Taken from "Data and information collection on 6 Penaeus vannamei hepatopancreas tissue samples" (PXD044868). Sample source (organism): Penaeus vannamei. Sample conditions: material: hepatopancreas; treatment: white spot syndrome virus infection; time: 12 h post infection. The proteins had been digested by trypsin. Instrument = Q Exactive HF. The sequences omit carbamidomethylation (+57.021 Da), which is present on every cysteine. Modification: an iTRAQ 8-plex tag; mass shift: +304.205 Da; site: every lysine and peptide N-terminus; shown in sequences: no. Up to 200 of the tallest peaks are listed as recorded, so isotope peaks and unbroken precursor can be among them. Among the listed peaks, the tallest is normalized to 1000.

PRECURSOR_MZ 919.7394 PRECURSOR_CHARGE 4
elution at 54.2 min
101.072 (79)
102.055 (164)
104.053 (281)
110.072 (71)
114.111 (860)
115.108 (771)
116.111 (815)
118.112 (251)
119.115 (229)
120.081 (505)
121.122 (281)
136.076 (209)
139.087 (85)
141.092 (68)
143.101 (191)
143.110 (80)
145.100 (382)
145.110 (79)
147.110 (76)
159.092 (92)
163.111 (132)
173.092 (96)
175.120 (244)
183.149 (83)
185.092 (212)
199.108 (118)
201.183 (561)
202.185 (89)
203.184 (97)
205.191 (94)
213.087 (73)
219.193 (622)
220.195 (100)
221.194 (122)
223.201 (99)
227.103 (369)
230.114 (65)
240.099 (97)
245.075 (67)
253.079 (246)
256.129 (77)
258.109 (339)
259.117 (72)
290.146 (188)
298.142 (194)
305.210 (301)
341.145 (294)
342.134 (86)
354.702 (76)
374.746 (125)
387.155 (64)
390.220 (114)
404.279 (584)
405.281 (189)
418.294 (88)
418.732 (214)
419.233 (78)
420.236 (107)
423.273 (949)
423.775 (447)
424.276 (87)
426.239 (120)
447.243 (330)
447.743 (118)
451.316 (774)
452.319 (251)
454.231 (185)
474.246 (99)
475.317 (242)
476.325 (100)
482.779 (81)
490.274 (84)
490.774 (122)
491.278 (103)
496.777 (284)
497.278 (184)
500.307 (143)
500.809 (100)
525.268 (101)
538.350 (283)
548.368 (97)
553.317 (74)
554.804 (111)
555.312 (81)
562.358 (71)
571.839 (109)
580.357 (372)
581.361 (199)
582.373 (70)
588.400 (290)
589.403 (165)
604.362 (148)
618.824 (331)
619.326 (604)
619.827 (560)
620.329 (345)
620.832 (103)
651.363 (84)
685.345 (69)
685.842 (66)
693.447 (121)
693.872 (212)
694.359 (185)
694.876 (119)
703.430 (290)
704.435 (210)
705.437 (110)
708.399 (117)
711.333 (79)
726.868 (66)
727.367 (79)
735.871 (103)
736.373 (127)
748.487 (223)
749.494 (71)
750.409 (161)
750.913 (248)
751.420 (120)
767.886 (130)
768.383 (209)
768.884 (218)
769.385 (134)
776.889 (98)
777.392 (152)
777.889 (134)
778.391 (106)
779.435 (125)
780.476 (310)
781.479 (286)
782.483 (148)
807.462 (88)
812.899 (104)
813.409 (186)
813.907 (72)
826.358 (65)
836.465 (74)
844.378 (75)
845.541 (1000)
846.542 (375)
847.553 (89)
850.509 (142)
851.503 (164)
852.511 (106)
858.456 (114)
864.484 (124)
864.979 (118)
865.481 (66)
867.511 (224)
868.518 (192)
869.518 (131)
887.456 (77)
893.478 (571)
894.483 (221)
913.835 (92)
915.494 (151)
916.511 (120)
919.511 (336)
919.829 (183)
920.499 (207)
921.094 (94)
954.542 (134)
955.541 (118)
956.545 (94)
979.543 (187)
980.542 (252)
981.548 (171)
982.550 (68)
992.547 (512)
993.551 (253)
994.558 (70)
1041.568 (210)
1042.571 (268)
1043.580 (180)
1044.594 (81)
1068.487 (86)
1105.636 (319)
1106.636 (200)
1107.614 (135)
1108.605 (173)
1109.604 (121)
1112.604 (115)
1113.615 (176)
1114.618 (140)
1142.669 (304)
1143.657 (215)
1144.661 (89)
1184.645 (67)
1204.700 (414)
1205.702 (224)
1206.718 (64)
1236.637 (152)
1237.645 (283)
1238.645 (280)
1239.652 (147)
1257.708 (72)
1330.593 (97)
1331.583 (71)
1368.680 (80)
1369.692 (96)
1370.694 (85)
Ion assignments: 451.316 = y1 +K; 538.350 = y2 +S; 748.487 = y4 +PI; 374.746 = y4++; 845.541 = y5 +P; 423.273 = y5++; 1142.669 = y8 +PEA; 571.839 = y8++; 1257.708 = y9 +D; 708.399 = b5; 779.435 = b6 +A; 893.478 = b8 +GG; 992.547 = b9 +V; 1105.636 = b10 +L; 1204.700 = b11 +V; 750.913 = y11-NH3++; 865.481 = a8; 240.099 = internal AGE-H2O; 258.109 = internal AGE; 298.142 = internal PEA; 341.145 = internal PEN; 454.231 = internal PENI; 525.268 = internal PENIA; 102.055 = immonium E; 305.210 = cleaved tag; 114.111 = reporter; 115.108 = reporter; 116.111 = reporter; 118.112 = reporter; 119.115 = reporter; 121.122 = reporter; 423.775 = y5++ isotope; 424.276 = y5++ 2nd isotope; 452.319 = y1 isotope; 749.494 = y4 isotope; 751.420 = y11-NH3++ isotope; 846.542 = y5 isotope; 847.553 = y5 2nd isotope; 894.483 = b8 isotope; 993.551 = b9 isotope; 994.558 = b9 2nd isotope; 1106.636 = b10 isotope; 1205.702 = b11 isotope
Sequence: GFAAGAGGVLVPENIAGEDEIFDPEAPPISK
Conf.: 90%
PTMs: only the fixed ones; Calculated monoisotopic mass: 3674.9293 Da; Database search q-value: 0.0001; Protein's organism: Penaeus vannamei; Precursor neutral mass: 3674.928 Da; Specificity: one end was not made by the enzyme